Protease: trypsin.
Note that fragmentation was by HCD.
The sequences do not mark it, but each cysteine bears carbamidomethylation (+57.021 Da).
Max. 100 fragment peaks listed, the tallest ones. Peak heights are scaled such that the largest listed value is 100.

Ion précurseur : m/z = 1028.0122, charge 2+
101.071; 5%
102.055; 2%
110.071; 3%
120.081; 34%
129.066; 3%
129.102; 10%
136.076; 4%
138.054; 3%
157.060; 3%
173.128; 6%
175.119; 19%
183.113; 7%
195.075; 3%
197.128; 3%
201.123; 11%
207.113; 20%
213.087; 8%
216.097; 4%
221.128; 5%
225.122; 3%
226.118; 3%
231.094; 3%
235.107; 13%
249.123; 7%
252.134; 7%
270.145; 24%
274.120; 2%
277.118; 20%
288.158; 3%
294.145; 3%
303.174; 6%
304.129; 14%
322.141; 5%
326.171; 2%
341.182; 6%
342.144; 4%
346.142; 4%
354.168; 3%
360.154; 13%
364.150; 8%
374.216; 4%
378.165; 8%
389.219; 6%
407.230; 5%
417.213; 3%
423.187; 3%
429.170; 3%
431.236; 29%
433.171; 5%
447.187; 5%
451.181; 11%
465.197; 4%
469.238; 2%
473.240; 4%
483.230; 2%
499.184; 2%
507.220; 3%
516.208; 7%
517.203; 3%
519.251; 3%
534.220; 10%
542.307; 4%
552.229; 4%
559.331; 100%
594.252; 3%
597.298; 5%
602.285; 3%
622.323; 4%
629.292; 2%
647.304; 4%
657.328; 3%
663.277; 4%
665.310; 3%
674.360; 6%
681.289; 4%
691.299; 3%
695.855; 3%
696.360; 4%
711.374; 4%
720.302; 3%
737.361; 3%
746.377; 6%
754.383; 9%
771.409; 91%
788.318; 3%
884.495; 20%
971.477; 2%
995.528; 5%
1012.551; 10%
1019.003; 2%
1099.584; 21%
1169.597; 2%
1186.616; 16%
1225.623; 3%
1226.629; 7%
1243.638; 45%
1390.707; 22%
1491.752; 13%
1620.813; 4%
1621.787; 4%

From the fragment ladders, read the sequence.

The precursor m/z of 1028.0122 at charge 2+ translates to a neutral mass of 2054.010 Da.

From the C-terminus, the y series, with water plus one proton (19.018) as its origin:
y1 175.119: +156.101 = R
y2 303.174: +128.055 = Q
y3 374.216: +71.042 = A
y4 431.236: +57.020 = G
y5 559.331: +128.095 = K
y6 674.360: +115.029 = D
y7 771.409: +97.049 = P
y8 884.495: +113.086 = L/I
y9 1012.551: +128.056 = Q
y10 1099.584: +87.033 = S
y11 1186.616: +87.032 = S
y12 1243.638: +57.022 = G
y13 1390.707: +147.069 = F
y14 1491.752: +101.045 = T
Beyond the last y ion, up to the whole peptide (MH+): 563.27 = unidentified residues

Reading from the N-terminal end, the b series starts at a proton (1.007):
b2 201.123: +200.116 = maybe L/I + S, or T + V; order not shown
b3 288.158: +87.035 = S
b? 665.310: +377.152 = unidentified residues

Given the precursor mass, the b ion at 288.158 and the y ion at 1491.752 break bonds that are 276.11 apart: maybe E + F; order not shown

Reading, N- to C-terminus: [200.116 Da]S[276.11 Da]TFGSSQLPDKGAQR (unresolved stretches are given as masses). Any L could be I.

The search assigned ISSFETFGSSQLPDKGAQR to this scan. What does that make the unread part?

Gap 200.116 -> IS (200.116)
Gap 276.11 -> FE (276.111)
Whole peptide: calculated 2054.007 Da, measured 2054.010.

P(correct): 99%
Assignments:
mz,ion
175.12,y1
303.17,y2
374.22,y3
431.24,y4
559.33,y5
674.36,y6
771.41,y7
884.50,y8
1012.55,y9
1099.58,y10
1186.62,y11
1243.64,y12
622.32,y12(2+)
1390.71,y13
695.86,y13(2+)
1491.75,y14
746.38,y14(2+)
971.48,y18(2+)
201.12,b2
288.16,b3
665.31,b6
542.31,y5-17
657.33,y6-17
754.38,y7-17
995.53,y9-17
1169.60,y11-17
1225.62,y12-18
183.11,b2-18
270.15,b3-18
417.21,b4-18
647.30,b6-18
173.13,a2
1019.00,p-18(2+)
129.07,GA internal
207.11,SF-28 internal
213.09,PD internal
216.10,SQ internal
221.13,TF-28 internal
235.11,SF internal
249.12,TF internal
277.12,FE internal
304.13,SSF-18 internal
322.14,SSF internal
326.17,LPD internal
341.18,PDK internal
346.14,SFE-18 internal
360.15,GSSQ internal
364.15,SFE internal
378.17,FET internal
451.18,SSFE internal
465.20,SFET internal
469.24,PDKGA internal
597.30,PDKGAQ internal
101.07,imm. Q
102.06,imm. E
120.08,imm. F
696.36,y13(2+) isotope